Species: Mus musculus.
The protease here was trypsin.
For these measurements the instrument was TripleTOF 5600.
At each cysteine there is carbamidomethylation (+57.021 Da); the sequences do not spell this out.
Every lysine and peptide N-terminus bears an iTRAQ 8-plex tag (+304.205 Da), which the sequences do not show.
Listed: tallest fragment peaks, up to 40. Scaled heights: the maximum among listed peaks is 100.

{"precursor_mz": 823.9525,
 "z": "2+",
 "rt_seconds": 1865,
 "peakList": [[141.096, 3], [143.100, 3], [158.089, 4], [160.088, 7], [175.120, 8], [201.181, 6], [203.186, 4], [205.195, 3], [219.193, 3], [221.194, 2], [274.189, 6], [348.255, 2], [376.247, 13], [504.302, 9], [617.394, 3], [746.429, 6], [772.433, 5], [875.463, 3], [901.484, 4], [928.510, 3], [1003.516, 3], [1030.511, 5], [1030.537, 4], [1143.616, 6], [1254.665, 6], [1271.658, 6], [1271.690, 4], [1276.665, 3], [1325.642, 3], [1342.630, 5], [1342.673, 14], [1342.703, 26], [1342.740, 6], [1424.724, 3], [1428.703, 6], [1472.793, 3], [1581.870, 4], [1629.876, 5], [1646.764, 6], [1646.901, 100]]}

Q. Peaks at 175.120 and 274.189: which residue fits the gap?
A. For a gap of 99.069, the match is valine (V), with residue mass 99.068.

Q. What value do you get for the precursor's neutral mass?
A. 1645.890 Da. Working: subtract the proton mass 1.00728 from the m/z, then multiply by 2.

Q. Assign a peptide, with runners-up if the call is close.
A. AQLEEQLQEVR [99%]

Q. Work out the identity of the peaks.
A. precursor 1646.901 | b1 376.247 | b2 504.302 | y1 175.120 | y2 274.189 | y10 1271.658 | y9 1143.616 | b4 746.429 | y8 1030.511 | y6 772.433 | y7 901.484 | b3 617.394 | b10 1472.793 | b5 875.463 | b6 1003.516 | a1 348.255

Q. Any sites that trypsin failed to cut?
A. No.

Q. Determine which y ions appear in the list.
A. y1, y2, y6, y7, y8, y9 and y10.

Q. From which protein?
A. Epidermal growth factor receptor substrate 15 (Eps15, P42567), residues 406 to 416.

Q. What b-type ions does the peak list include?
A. b1, b2, b3, b4, b5, b6 and b10.